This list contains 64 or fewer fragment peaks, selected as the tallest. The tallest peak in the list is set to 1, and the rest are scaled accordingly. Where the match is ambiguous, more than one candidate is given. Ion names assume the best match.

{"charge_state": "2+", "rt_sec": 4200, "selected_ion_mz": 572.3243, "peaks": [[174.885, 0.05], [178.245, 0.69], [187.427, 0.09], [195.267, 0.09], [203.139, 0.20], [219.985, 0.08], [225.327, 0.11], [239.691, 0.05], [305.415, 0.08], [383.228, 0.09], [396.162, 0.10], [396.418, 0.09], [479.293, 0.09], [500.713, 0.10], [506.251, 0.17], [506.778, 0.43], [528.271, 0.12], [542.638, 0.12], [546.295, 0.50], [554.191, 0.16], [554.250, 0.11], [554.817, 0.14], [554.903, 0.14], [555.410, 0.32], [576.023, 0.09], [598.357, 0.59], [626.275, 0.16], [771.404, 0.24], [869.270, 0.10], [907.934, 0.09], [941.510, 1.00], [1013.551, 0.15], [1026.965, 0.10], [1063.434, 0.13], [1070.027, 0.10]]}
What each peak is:
203.14,y_2+ +AL
598.36,y_6+
383.23,b_4+
546.30,b_5+ +Y
771.40,b_7+ +PQ
941.51,b_9+ +GL
Best candidate: APITYPQGLAL
Reliability: 0.90
Molecular formula: C54H86N12O15; Calculated monoisotopic mass: 1142.6336 Da; Bonds covered: 4 of 10; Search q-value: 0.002; From protein: Ras-related C3 botulinum toxin substrate 2 (RAC2, P15153); Taxon: Homo sapiens; Neutral mass: 1142.634 Da; Order not fixed by the main ion series: A1-T4, P6-Q7, G8-L9, A10-L11

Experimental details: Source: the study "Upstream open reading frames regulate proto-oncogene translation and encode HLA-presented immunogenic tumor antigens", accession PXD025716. The sample analysed here came from Homo sapiens. No digest: the peptides were measured without adding a protease. These are CID spectra.